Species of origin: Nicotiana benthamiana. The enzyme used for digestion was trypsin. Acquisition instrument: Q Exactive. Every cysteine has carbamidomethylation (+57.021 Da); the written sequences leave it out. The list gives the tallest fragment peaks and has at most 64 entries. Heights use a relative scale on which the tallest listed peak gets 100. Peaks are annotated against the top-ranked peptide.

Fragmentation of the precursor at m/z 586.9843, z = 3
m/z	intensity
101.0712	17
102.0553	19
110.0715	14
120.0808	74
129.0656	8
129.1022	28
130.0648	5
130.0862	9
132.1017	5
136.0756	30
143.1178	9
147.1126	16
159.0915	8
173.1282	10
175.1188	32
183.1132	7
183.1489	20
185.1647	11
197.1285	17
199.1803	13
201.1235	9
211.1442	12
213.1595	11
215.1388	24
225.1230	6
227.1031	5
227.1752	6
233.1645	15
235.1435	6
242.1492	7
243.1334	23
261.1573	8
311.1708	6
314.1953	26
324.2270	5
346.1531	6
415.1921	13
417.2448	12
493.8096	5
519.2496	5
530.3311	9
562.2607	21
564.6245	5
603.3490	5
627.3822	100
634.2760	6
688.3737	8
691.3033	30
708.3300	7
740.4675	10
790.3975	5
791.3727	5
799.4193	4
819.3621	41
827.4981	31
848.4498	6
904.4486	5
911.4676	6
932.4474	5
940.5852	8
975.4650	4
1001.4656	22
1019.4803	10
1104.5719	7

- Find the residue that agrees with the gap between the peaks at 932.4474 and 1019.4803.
  The spacing comes out at 87.0329. That corresponds to serine (S), residue mass 87.0320.

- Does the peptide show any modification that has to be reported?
  No modification to report.

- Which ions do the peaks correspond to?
  175.1188	y1+
417.2448	y3+
530.3311	y4+
627.3822	y5+
314.1953	y5++
740.4675	y6+
827.4981	y7+
940.5852	y8+
415.1921	b3+
562.2607	b4+
691.3033	b5+
346.1531	b5++
819.3621	b6+
932.4474	b7+
1019.4803	b8+
1001.4656	b8-H2O+
791.3727	a6+
904.4486	a7+
173.1282	int. IS-CO
183.1132	int. IS-H2O
183.1489	int. IP-CO
199.1803	int. IL-CO
201.1235	int. IS
211.1442	int. IP
215.1388	int. LE-CO
225.1230	int. LE-H2O
227.1752	int. IL
242.1492	int. QI
243.1334	int. LE
324.2270	int. IPI
101.0712	immonium Q
102.0553	immonium E
120.0808	immonium F

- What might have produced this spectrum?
  REEFEQISIPILER
Reliability: 0.99

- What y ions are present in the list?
  y1, y3, y4, y5, y6, y7 and y8.

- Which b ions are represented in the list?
  b3, b4, b5, b6, b7 and b8.

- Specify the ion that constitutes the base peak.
  The signal at m/z 627.3822 corresponds to y5+, namely the last 5 residues (PILER), charge 1+.